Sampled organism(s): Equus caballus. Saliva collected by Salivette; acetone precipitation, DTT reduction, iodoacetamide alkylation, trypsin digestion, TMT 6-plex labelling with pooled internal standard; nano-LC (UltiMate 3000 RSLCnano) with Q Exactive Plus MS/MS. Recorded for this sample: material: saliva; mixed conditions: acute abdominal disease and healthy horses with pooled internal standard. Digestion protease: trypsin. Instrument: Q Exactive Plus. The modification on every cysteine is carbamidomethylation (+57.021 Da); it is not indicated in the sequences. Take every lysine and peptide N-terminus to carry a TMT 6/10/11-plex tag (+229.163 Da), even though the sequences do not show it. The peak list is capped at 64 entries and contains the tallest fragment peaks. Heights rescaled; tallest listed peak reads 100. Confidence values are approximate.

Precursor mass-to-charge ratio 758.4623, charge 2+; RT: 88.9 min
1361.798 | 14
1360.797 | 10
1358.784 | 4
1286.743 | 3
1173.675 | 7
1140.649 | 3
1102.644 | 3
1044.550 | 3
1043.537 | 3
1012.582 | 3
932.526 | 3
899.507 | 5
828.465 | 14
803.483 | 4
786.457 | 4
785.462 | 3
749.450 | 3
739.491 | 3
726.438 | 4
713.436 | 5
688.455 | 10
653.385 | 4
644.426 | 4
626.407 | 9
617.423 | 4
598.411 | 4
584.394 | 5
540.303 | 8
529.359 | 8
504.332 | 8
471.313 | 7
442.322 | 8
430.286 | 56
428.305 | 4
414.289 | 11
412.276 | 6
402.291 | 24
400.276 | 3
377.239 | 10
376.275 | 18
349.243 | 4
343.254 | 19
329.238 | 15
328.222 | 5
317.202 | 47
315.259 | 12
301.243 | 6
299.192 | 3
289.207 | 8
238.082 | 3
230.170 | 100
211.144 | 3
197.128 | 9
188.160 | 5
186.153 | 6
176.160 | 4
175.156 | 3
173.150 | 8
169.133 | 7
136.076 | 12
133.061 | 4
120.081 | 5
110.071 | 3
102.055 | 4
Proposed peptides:
#1 LAGLEDALQK [0.99]
Modified residues: only the fixed ones
Precursor error: +1.8 ppm
Neutral mass: 1514.910 Da
Ion assignments: 102.055 imm. E | 230.170 intact tag | 315.259 a1 | 343.254 b1 | 376.275 y1 | 414.289 b2 | 471.313 b3 | 504.332 y2 | 584.394 b4 | 617.423 y3 | 688.455 y4 | 713.436 b5 | 749.450 parent-H2O++ | 785.462 y5-H2O | 786.457 y5-NH3 | 803.483 y5 | 828.465 b6 | 899.507 b7 | 932.526 y6 | 1012.582 b8 | 1102.644 y8 | 1140.649 b9 | 1173.675 y9